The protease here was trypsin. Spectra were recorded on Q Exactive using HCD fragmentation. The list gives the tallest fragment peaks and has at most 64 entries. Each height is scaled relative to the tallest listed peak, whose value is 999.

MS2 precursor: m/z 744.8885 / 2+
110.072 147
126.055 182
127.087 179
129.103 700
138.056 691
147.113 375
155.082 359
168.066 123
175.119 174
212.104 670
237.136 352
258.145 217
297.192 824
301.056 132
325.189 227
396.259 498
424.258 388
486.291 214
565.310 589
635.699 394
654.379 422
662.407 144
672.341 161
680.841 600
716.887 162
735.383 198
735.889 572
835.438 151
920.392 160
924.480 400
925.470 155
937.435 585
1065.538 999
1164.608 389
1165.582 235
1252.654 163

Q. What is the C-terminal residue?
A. Lysine, K.

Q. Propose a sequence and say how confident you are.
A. GPGLVKQEDFRDK (good)

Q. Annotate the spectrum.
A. 1065.538 [y8], 297.192 [a4], 129.103 [y1-H2O], 212.104 [b3], 565.310 [y4], 937.435 [y7], 735.889 [precursor-H2O^2+], 396.259 [a5], 924.480 [b9], 1164.608 [y9], 424.258 [b5], 147.113 [y1], 155.082 [b2], 325.189 [b4], 127.087 [a2], 662.407 [b7-H2O]

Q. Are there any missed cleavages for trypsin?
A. The missed-cleavage count is 2, with no cut after K6 and R11.

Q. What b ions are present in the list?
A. b2, b3, b4, b5 and b9.

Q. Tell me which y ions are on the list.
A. y1, y4, y7, y8 and y9.

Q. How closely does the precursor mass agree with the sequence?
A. The calculated value is m/z 744.8939, and the resulting error is -7.2 ppm.